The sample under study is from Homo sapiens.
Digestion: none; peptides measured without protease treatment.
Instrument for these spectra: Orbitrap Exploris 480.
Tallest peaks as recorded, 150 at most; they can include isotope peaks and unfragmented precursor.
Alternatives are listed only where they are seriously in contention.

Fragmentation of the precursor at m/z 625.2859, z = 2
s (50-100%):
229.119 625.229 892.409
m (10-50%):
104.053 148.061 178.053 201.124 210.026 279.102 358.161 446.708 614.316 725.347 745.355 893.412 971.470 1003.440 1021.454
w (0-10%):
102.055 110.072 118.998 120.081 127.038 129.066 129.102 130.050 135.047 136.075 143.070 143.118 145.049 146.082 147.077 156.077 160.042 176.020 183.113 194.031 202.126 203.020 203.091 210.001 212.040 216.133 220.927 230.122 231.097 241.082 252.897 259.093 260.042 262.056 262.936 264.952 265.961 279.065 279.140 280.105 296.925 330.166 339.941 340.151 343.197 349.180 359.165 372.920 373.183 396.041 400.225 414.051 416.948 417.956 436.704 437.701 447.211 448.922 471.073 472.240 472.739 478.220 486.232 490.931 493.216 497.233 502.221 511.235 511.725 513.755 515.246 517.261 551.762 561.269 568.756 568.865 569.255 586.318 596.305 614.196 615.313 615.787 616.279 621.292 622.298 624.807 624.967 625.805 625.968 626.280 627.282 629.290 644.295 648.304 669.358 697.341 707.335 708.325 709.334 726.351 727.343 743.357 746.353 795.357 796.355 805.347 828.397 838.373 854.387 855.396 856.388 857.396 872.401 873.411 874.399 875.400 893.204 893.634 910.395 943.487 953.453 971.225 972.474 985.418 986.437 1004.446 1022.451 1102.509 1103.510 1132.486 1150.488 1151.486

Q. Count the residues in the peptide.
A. The peptide has 11 residues.

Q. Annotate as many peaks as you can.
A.
148.061 → y1 +E
279.102 → y2 +M
621.292 → y5 +KDV
708.325 → y6 +S
795.357 → y7 +S
892.409 → y8 +P
446.708 → y8(2+)
1021.454 → y9 +E
511.235 → y9(2+)
1150.488 → y10 +E
229.119 → b2 +VE
358.161 → b3 +E
872.401 → b8
436.704 → b8(2+)
971.470 → b9 +V
1102.509 → b10 +M
551.762 → b10(2+)
130.050 → y1-H2O
874.399 → y8-H2O
437.701 → y8-H2O(2+)
1003.440 → y9-H2O
502.221 → y9-H2O(2+)
1132.486 → y10-H2O
340.151 → b3-H2O
854.387 → b8-H2O
953.453 → b9-H2O
201.124 → a2
330.166 → a3
616.279 → prec-H2O(2+)
216.133 → internal-SK
231.097 → internal-EE-CO
241.082 → internal-EE-H2O
259.093 → internal-EE
343.197 → internal-KDV
515.246 → internal-PSSKD
614.316 → internal-PSSKDV
102.055 → imm. E
104.053 → imm. M
202.126 → a2+i
230.122 → b2+i
280.105 → y2+i
359.165 → b3+i
447.211 → y8(2+)+i
622.298 → y5+i
709.334 → y6+i
796.355 → y7+i
855.396 → b8-H2O+i
873.411 → b8+i
875.400 → y8-H2O+i
893.412 → y8+i
972.474 → b9+i
1004.446 → y9-H2O+i
1022.451 → y9+i
1103.510 → b10+i
1151.486 → y10+i

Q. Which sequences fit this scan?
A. VEEPSSKDVME
Certainty: very strong, 99%
Could also be: none

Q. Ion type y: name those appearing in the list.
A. y1, y2, y5, y6, y7, y8, y9 and y10.

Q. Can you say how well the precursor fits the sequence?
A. A theoretical m/z of 625.2845 puts the error at +2.3 ppm.

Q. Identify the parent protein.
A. Chromogranin-A (CHGA, P10645), residues 121 to 131.